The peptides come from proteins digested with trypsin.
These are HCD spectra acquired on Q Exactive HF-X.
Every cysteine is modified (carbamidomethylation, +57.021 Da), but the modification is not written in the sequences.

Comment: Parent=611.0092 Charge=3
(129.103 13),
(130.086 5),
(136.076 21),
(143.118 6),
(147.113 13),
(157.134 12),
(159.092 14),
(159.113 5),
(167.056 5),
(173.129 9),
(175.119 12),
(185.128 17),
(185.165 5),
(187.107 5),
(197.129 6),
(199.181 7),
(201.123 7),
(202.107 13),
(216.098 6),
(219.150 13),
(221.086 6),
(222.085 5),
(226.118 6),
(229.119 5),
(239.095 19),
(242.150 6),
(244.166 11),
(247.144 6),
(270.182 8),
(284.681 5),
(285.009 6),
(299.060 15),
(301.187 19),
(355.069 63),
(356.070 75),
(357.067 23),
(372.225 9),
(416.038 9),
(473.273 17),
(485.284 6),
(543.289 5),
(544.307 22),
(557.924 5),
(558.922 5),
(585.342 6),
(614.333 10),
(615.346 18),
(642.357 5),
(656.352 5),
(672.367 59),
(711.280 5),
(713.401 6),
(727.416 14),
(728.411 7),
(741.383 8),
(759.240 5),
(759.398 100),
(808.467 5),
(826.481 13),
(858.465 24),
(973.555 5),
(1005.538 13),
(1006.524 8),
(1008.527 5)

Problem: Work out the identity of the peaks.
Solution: 147.113: y1; 244.166: y2; 301.187: y3; 372.225: y4; 473.273: y5; 544.307: y6; 615.346: y7; 672.367: y8; 759.398: y9; 858.465: y10; 1005.538: y11; 185.128: b2; 585.342: b5; 727.416: b7; 826.481: b8; 973.555: b9; 129.103: y1-H2O; 130.086: y1-NH3; 741.383: y9-H2O; 808.467: b8-H2O; 157.134: a2; 159.113: internal VS-CO; 187.107: internal VS; 216.098: internal SGA; 219.150: internal VF-CO; 226.118: internal AGP; 242.150: internal AAV; 247.144: internal VF; 159.092: imm(W)

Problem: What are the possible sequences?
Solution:
- LALWTAAVFVSGAATAGPK (high)

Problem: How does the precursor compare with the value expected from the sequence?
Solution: We calculate m/z 611.0086, so the error is +1.0 ppm.

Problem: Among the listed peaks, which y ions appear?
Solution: y1, y2, y3, y4, y5, y6, y7, y8, y9, y10 and y11.

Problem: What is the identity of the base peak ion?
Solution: m/z 759.398 is y9: the last 9 residues (SGAATAGPK), charge 1+.